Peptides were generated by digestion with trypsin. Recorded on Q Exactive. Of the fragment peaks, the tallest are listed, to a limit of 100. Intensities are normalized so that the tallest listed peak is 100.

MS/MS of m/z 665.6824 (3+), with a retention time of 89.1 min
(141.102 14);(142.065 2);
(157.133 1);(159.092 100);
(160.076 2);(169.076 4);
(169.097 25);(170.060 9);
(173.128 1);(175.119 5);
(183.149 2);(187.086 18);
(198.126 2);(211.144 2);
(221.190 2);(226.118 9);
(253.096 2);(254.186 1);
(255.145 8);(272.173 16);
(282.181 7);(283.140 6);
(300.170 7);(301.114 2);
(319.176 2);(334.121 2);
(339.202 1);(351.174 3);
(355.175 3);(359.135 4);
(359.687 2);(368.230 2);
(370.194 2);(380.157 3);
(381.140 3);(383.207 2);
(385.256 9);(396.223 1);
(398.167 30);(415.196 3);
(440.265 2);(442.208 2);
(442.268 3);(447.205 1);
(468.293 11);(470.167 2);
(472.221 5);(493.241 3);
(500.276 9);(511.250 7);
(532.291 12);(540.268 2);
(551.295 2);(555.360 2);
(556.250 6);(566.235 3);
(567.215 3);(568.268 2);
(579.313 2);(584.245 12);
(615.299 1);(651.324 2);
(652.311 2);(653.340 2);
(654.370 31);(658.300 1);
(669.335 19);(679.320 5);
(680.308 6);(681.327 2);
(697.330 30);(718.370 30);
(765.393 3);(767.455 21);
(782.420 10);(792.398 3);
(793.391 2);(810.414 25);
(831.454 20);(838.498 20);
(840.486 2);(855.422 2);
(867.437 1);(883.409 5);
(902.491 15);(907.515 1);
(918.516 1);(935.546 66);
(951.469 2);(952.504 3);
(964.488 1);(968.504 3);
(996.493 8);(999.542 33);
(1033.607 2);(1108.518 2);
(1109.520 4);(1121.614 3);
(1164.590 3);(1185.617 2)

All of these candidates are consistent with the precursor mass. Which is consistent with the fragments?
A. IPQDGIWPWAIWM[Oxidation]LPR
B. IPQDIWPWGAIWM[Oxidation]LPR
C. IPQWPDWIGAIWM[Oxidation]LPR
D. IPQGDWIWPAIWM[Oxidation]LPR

D
The number of matched b and y ions is 14 for A, 11 for B, 11 for C and 19 for D.

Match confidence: 0.99
Assignments:
141.102,internal-PA-CO
159.092,immonium W
169.097,internal-PA
175.119,y1
183.149,a2
211.144,b2
226.118,internal-PQ
255.145,y2-NH3
272.173,y2
282.181,internal-PAI
283.140,internal-PQG
300.170,internal-WI
301.114,internal-QGD
334.121,internal-WM[Oxidation]
339.202,b3
351.174,y5-NH3 2+
355.175,internal-WPA
359.135,internal-GDW
359.687,y5 2+
368.230,y3-NH3
385.256,y3
396.223,b4
398.167,internal-PQGD
415.196,internal-DWI
447.205,internal-IWM[Oxidation]
468.293,y4-CH4SO
472.221,internal-GDWI
493.241,b5-H2O
500.276,y8 2+
511.250,b5
532.291,y4
584.245,internal-PQGDW
615.299,internal-PAIWM[Oxidation]
654.370,y5-CH4SO
669.335,a6
679.320,b6-H2O
680.308,b6-NH3
697.330,b6
718.370,y5
767.455,y6-CH4SO
782.420,a7
792.398,b7-H2O
793.391,b7-NH3
810.414,b7
831.454,y6
838.498,y7-CH4SO
902.491,y7
935.546,y8-CH4SO
968.504,a8
996.493,b8
999.542,y8
1164.590,b10
1185.617,y9